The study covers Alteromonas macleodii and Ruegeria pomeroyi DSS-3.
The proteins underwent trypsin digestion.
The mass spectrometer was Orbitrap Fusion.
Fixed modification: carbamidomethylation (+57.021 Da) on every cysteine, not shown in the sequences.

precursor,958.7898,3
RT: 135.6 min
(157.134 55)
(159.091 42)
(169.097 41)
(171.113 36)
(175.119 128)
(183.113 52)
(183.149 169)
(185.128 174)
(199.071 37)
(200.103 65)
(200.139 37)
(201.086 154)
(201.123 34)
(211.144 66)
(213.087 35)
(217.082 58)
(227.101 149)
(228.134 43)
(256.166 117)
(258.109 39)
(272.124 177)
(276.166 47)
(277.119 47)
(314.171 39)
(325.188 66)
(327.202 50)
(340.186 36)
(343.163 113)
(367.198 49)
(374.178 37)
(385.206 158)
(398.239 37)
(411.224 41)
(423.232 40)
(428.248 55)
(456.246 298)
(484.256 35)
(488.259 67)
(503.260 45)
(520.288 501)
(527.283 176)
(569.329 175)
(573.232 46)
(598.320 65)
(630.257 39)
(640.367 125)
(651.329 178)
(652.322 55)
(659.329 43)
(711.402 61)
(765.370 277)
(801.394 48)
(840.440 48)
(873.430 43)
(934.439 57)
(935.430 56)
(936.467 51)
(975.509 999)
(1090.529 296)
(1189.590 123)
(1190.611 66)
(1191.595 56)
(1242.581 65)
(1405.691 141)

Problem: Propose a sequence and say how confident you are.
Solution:
  ALAEAIAAEWDAQESEVDPINMPFTR: 99%

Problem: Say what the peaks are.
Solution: 975.51 y8, 520.29 y4, 456.25 b5, 1090.53 y9, 765.37 y6, 651.33 y5, 272.12 internal AEA, 569.33 b6, 185.13 b2, 183.15 internal PI-CO, 385.21 b4, 201.09 internal AE, 1405.69 y12, 175.12 y1, 640.37 b7, 1189.59 y10, 256.17 b3, 488.26 y8²⁺, 325.19 internal PIN, 211.14 internal PI, 200.10 internal AQ, 711.40 b8, 217.08 internal ES, 428.25 a5, 157.13 a2, 327.20 internal AIAA, 367.20 b4-H2O, 840.44 b9, 276.17 y2, 503.26 y4-NH3, 228.13 internal IN, 159.09 Imm-W, 423.23 y3, 258.11 internal QE, 314.17 internal LAE, 199.07 internal ES-H2O, 200.14 internal IN-CO, 213.09 internal DP